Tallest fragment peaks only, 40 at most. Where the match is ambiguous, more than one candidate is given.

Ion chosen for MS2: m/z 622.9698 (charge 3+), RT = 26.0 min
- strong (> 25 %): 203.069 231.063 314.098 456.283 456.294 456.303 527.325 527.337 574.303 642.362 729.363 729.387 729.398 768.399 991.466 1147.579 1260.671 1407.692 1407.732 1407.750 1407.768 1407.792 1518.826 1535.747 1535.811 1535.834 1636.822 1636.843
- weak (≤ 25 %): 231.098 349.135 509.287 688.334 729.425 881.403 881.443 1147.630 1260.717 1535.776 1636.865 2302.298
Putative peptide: DDTQFLRFDSDAAIPR
Confidence in the match: near certain, 99%
Also possible: none
Modifications: none
Elemental formula: C81H123N23O28
Error: -1.7 ppm
Intensity explained: 42%
Bonds covered: 10 of 15
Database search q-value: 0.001
Precursor neutral mass: 1865.888 Da
Peak assignments:
456.294: y4
527.325: y5
642.362: y6
729.387: y7
991.466: y9
1147.579: y10
574.303: y10²⁺
1260.671: y11
1407.732: y12
1535.811: y13
768.399: y13²⁺
1636.843: y14
231.063: b2
314.098: b3-H2O
203.069: a2

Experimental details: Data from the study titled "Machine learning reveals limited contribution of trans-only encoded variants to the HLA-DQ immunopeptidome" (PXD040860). Organism: Homo sapiens. Sample conditions: run type: fraction series; strain: IHW09072; material: HLA-homozygous B lymphoblastoid cells; medium: RPMI with 15% fetal bovine serum and sodium pyruvate; extract: HLA-DQ-bound peptides (SPVL3 antibody affinity eluate); fraction: RP-HPLC fraction 22. No protease digestion was performed before the peptides were measured. Instrument | TripleTOF 5600.